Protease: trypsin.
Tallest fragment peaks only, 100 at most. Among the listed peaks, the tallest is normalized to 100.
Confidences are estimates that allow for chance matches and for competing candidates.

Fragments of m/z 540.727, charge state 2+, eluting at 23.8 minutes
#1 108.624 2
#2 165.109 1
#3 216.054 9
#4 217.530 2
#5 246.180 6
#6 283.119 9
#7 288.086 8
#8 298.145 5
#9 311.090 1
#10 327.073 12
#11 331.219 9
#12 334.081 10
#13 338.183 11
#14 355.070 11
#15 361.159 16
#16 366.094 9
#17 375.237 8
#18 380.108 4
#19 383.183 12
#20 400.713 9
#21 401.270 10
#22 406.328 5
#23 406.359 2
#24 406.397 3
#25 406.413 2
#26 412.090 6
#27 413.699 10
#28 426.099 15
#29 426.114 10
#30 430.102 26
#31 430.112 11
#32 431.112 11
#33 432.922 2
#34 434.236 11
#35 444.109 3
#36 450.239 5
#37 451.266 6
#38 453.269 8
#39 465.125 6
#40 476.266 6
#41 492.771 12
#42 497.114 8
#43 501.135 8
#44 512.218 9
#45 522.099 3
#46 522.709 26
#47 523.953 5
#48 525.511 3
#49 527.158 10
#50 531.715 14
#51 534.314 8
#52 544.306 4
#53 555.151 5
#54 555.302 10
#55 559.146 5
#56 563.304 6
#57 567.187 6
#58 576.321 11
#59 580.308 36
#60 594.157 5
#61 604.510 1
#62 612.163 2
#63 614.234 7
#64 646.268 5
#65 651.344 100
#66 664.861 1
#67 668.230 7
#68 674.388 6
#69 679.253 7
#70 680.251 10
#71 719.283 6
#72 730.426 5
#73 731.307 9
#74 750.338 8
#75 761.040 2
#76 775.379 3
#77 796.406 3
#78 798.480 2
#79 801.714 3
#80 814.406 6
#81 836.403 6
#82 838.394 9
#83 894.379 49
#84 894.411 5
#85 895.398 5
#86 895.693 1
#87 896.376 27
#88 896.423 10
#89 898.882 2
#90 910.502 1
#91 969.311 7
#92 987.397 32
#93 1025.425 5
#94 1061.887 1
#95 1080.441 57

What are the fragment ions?
338.183 (y2); 451.266 (y3); 580.308 (y4); 651.344 (y5); 894.379 (y6); 512.218 (y7²⁺); 430.102 (b3); 501.135 (b4); 434.236 (y3-NH3); 412.090 (b3-H2O); 612.163 (b5-H2O); 531.715 (parent-H2O²⁺); 1080.441 (parent)

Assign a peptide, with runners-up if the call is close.
GEY(+79.97)AELYR (99%)

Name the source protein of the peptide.
Homeobox protein SIX5 (SIX5, Q8N196), residues 138 to 145.

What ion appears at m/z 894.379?
You are looking at y6 at m/z 894.379, which corresponds to the last 6 residues (YAELYR), charge 1+.

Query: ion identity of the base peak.
Ion: y5. m/z: 651.344. Corresponds to the last 5 residues (AELYR), charge 1+.

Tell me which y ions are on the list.
y2, y3, y4, y5, y6 and y7.